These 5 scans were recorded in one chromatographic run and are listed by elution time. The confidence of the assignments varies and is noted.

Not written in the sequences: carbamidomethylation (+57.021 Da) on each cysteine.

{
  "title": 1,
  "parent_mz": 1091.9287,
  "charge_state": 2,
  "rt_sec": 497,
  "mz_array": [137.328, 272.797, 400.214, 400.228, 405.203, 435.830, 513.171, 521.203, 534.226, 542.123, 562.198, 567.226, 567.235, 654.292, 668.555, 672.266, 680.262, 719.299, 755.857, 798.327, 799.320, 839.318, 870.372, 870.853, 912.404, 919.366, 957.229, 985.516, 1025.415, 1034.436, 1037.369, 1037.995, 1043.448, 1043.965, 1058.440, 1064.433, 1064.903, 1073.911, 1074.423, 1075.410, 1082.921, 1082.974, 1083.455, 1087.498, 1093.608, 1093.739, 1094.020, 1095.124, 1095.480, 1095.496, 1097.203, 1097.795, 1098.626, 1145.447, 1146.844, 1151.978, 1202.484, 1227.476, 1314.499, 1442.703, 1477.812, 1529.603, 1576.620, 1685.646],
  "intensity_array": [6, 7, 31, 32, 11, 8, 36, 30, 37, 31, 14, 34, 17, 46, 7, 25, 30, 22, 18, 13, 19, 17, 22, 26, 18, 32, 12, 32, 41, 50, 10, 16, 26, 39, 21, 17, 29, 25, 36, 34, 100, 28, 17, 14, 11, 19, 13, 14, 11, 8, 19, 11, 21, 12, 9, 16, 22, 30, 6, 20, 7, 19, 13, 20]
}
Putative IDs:
#1 SSGNSSSSGSGSGSTSAGSSS[Phospho]PGAR - likely, 75%
#2 SSGNSSSSGSGSGSTSAGSS[Phospho]SPGAR - long shot, 5%
#3 something unlisted - long shot, 20%
Too few site-determining ions to place the modification firmly.
Species: Homo sapiens
Annotated peaks (top candidate):
1082.921,precursor-H2O++
567.226,y5
400.228,y4
919.366,y21++
1227.476,b15
870.372,y21-H3PO4++
1685.646,b21-H3PO4
1529.603,b19
1576.620,y18
798.327,y8
1314.499,b16

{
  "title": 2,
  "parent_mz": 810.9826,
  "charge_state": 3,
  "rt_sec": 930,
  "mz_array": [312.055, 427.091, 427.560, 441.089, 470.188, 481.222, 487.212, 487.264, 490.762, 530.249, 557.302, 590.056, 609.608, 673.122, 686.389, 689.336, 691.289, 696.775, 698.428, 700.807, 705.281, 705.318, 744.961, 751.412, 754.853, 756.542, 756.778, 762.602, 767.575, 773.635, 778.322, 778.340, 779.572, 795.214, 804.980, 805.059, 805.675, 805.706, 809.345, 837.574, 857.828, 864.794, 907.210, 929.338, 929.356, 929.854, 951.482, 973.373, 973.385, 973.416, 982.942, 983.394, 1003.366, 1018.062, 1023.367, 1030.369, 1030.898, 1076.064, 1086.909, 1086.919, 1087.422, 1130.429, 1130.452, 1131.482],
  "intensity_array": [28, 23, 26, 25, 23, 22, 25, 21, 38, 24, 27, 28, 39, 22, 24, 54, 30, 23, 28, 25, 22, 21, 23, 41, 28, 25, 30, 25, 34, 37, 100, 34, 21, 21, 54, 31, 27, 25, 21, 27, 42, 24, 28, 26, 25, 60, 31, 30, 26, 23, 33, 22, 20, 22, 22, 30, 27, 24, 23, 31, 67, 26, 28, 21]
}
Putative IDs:
#1 NGSLDSPGKQDT[Phospho]EEDEEEDEK - likely, 75%
#2 NGSLDS[Phospho]PGKQDTEEDEEEDEK - long shot, 15%
Too few site-determining ions to place the modification firmly.
Species: Homo sapiens
Annotated peaks (top candidate):
778.322,y6
1087.422,y18++ iso1
804.980,precursor-H2O+++
1086.919,y18++
1030.369,y17++
1130.429,y19++
929.356,y15++
487.212,b5
470.188,b5-NH3
696.775,b13-NH3++
705.281,b13++

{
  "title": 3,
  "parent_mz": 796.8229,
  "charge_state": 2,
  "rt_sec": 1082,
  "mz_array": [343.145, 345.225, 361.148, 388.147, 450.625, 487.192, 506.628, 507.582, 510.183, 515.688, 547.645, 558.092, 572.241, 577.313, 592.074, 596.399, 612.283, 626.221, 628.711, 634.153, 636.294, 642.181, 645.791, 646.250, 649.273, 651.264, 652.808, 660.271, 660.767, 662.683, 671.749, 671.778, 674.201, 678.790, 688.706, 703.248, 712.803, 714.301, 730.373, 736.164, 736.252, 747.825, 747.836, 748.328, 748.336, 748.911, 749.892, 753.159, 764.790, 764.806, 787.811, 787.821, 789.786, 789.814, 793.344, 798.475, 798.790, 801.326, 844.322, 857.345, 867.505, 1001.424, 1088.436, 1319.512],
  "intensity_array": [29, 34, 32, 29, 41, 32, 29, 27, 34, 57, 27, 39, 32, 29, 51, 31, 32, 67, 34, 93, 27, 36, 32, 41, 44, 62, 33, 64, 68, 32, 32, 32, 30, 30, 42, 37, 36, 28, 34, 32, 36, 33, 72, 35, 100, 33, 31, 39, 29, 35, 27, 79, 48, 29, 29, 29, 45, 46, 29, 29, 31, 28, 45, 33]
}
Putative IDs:
#1 WSSSGSGSGSGSGS[Phospho]LGR - toss-up, 40%
#2 WSSSGSGSGSGS[Phospho]GSLGR - long shot, 35%
#3 WSSSGSGSGS[Phospho]GSGSLGR - long shot, 15%
Too few site-determining ions to place the modification firmly.
Species: Homo sapiens
Annotated peaks (top candidate):
748.336,precursor-H3PO4++ iso1
747.836,precursor-H3PO4++
660.767,y15++ iso1
660.271,y15++
651.264,y15-H2O++
1088.436,y12
345.225,y3
1319.512,y15
361.148,b3
487.192,b5-H2O
343.145,b3-H2O
857.345,y9
1001.424,y11
787.811,precursor-H2O++

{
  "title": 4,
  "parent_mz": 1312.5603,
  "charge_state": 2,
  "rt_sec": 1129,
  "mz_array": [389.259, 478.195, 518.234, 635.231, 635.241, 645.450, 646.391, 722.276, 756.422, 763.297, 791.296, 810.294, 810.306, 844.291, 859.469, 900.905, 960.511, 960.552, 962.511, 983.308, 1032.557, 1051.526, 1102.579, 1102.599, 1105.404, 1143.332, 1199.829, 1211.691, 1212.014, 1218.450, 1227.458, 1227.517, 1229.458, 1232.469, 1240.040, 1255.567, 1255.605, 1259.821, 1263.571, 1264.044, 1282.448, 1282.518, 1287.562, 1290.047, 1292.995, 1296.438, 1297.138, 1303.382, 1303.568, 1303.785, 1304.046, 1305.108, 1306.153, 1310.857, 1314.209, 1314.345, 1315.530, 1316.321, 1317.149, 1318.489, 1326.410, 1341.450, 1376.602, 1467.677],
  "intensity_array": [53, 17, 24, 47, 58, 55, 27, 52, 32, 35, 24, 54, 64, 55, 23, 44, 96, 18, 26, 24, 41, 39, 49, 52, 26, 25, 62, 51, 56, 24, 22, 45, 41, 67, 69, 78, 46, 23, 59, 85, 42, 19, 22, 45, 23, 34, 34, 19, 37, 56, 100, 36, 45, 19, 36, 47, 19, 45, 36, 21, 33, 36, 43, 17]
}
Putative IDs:
#1 MAEESSSSSSSSS[Phospho]PTAATSQQQQLK - toss-up, 60%
#2 MAEESSSSSSSSSPT[Phospho]AATSQQQQLK - long shot, 10%
#3 MAEESSSSSSSS[Phospho]SPTAATSQQQQLK - long shot, 5%
#4 something unlisted - long shot, 25%
Too few site-determining ions to place the modification firmly.
Annotated peaks (top candidate):
1304.046,precursor-NH3++
960.511,y8
1263.571,precursor-H3PO4++
722.276,b7
1102.579,y10
635.231,b6
1303.568,precursor-H2O++
791.296,b8-H2O
859.469,y7
1467.677,y13

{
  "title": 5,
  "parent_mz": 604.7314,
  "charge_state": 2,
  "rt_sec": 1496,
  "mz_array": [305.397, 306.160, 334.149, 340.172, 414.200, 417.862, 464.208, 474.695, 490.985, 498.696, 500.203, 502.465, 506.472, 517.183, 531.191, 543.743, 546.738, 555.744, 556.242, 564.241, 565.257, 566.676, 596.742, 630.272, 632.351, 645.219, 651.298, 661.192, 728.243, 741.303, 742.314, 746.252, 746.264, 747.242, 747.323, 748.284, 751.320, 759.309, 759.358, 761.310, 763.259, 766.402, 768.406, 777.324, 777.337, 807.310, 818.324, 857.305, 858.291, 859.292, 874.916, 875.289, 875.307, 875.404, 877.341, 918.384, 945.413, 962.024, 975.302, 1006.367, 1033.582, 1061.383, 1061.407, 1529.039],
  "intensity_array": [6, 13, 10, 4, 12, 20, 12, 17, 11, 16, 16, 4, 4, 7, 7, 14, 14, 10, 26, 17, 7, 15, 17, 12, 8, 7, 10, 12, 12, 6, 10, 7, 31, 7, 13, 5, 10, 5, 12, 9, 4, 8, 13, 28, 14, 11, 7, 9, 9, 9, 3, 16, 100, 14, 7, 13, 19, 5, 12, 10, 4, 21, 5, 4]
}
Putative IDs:
#1 FWETDES[Phospho]SK - toss-up, 55%
#2 FWETDESS[Phospho]K - toss-up, 40%
Too few site-determining ions to place the modification firmly.
Species: Homo sapiens
Annotated peaks (top candidate):
875.307,y7
746.264,y6
777.324,y7-H3PO4
1061.383,y8
564.241,b4
306.160,a2
728.243,y6-H2O
975.302,b7
334.149,b2
555.744,precursor-H3PO4++
859.292,y7-NH3 iso1
858.291,y7-NH3
857.305,y7-H2O
531.191,y8++
877.341,b7-H3PO4
645.219,y5

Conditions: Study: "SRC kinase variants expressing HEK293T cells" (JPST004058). organism=Homo sapiens. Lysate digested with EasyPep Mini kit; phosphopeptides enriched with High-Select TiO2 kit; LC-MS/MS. Sample details: strain: HEK293T; material: cell lysate; extract: TiO2 phosphopeptide enrichment; genotype: GFP only (control). Proteolytic enzyme: trypsin.